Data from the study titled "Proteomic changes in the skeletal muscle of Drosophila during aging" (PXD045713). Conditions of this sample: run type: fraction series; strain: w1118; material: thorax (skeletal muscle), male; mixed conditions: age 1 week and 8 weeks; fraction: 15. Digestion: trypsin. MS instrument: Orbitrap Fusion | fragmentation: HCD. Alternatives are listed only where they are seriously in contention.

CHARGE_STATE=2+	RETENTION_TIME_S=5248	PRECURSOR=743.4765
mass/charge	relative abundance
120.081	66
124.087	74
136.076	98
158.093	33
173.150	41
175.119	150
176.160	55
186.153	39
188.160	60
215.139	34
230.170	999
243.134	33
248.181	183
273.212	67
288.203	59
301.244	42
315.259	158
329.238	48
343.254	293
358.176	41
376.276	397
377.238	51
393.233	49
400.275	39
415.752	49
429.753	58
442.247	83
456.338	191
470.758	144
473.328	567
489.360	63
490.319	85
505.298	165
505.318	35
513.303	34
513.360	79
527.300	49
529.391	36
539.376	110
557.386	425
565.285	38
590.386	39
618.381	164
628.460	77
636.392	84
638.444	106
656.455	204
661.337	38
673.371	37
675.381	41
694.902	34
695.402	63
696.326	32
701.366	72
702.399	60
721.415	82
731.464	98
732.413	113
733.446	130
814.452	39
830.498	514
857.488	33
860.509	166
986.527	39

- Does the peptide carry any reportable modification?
  Yes: a TMT 6/10/11-plex tag on the N-terminus and a TMT 6/10/11-plex tag on K9.

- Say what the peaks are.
  230.170 (cleaved tag); 473.328 (y2); 830.498 (y5); 557.386 (b3); 376.276 (y1); 343.254 (b1); 656.455 (b4); 456.338 (b2); 618.381 (y3-H2O); 315.259 (a1); 733.446 (y4); 539.376 (b3-H2O); 638.444 (b4-H2O); 136.076 (imm Y); 636.392 (y3); 628.460 (a4); 415.752 (y5^2+); 358.176 (internal-PPY); 529.391 (a3); 215.139 (internal-IT)

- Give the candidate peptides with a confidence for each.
  [+229.1629]-IITVPPYPK[+229.1629]
Estimated confidence: firm, 99%

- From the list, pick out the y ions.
  y1, y2, y3, y4 and y5.